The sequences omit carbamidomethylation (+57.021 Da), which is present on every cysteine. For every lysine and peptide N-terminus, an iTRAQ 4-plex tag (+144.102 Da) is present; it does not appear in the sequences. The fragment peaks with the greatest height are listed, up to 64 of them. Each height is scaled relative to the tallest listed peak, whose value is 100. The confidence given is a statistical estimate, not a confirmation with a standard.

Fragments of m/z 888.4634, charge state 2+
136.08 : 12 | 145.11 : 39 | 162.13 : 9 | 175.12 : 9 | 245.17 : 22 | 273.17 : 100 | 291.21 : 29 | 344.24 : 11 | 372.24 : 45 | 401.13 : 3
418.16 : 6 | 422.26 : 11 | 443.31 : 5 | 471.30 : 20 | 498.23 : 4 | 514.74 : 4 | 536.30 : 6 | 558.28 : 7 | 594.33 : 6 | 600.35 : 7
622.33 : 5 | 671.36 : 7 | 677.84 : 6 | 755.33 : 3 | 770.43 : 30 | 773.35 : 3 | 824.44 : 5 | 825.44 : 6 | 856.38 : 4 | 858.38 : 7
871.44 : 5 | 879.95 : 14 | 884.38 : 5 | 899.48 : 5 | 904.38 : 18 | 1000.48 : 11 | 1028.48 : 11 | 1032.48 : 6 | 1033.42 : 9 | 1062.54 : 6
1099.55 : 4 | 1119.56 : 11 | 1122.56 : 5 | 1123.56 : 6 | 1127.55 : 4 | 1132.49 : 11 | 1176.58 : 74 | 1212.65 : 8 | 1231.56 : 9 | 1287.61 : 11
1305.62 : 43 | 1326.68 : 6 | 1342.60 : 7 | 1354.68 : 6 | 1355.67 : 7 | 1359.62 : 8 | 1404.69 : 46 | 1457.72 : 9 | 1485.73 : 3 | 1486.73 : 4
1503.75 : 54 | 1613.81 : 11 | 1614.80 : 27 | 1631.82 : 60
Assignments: 291.21 y1 +K, 422.26 y2 +M, 536.30 y3 +N, 1062.54 y7, 1119.56 y8 +G, 1176.58 y9 +G, 1305.62 y10 +E, 1404.69 y11 +V, 1503.75 y12 +V, 273.17 b1 +Q, 372.24 b2 +V, 471.30 b3 +V, 600.35 b4 +E, 1028.48 b8, 1127.55 b9 +V, 1354.68 b11 +LN, 1485.73 b12 +M, 1287.61 y10-H2O, 1486.73 y12-NH3, 245.17 a1, 344.24 a2, 443.31 a3, 1000.48 a8, 1099.55 a9, 1326.68 a11, 1457.72 a12, 879.95 precursor-NH3^2, 136.08 immonium Y, 145.11 cleaved tag
Matches:
1. QVVEGGYEVLNMK with a sodium ion in place of a proton (+21.982 Da) (unlocalised) (prob. 0.90)
From protein: L-lactate dehydrogenase C chain (Ldhc, P00342); Protein positions: 233-245; Observed mass: 1774.912 Da

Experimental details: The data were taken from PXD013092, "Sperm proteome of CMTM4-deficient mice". The sample is from Mus musculus. Sample details: material: sperm; itraq mix: Cmtm4 knockout and wild type. The digesting enzyme was trypsin. Which instrument? Q Exactive.